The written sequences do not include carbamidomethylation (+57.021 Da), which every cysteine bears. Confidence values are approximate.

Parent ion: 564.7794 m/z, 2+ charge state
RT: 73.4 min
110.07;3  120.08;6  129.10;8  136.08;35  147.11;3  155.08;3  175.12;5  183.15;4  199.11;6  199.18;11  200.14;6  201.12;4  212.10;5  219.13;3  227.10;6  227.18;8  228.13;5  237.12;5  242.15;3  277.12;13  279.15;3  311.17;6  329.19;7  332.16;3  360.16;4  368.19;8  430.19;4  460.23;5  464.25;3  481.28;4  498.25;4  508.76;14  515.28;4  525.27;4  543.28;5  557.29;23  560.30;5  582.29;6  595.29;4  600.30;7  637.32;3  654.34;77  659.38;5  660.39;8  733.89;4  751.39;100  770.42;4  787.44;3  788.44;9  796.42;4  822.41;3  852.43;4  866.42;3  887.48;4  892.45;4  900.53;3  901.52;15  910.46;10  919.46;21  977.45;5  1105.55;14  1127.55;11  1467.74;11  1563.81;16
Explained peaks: 175.12: y1 +R; 329.19: y3 +PG; 460.23: y4 +M; 557.29: y5 +P; 279.15: y5^2+; 654.34: y6 +P; 751.39: y7 +P; 852.43: y8 +T; 277.12: b2 +[+42.0106]-AY; 637.32: y6-NH3; 360.16: b3-H2O; 155.08: int. PG; 199.11: int. TP; 136.08: immonium Y
Interpretation: [+42.0106]-AYTPPPMPGR
P(correct): 99%
PTMs: acetylation on the N-terminus
Molecular formula: C51H77N13O14S
Precursor error: +0.8 ppm
Explained intensity: 48%
Cleavages seen: 7 of 9
Protein: Uncharacterized protein (g.16131, A0A1B6GRR8)
Protein positions: 2-11
Measured neutral mass: 1127.544 Da

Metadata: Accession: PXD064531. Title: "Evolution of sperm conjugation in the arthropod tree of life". The proteins had been digested by trypsin. Instrument | Orbitrap Fusion Lumos.